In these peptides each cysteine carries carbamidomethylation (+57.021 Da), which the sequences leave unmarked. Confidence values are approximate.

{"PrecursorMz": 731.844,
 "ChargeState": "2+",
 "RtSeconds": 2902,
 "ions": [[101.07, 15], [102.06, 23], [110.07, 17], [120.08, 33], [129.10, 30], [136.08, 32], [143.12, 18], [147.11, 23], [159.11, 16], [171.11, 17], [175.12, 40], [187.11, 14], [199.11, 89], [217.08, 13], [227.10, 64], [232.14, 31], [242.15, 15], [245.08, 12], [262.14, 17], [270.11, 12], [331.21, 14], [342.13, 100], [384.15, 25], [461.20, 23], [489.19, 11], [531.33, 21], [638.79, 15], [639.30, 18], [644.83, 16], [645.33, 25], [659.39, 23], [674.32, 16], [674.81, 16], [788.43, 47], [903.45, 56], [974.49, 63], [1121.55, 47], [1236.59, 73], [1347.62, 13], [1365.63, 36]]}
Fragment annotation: 101.07 immonium Q, 102.06 immonium E, 120.08 immonium F, 175.12 y1, 199.11 a2, 217.08 internal-ED-CO, 227.10 b2, 232.14 y2, 245.08 internal-ED, 331.21 y3, 342.13 b3, 531.33 y5, 659.39 y6, 674.32 y12-H2O^2+, 674.81 y12-H2O^2+ M+1, 788.43 y7, 903.45 y8, 974.49 y9, 1121.55 y10, 1236.59 y11, 1347.62 y12-H2O, 1365.63 y12
Proposed sequence: PEDFADEQSLVGR
Probability correct: 99%
Molecular formula: C62H95N17O24; Monoisotopic mass: 1461.6736 Da; Bonds covered: 11 of 12; Source protein: Vacuolar protein sorting-associated protein 35 (VPS35, Q96QK1); Species: Homo sapiens; Measured neutral mass: 1461.673 Da

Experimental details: The biological material was derived from Homo sapiens. Recorded for this sample: material: liver tissue; method: LC-MS/MS, Q Exactive HF. Spectra were acquired by HCD fragmentation.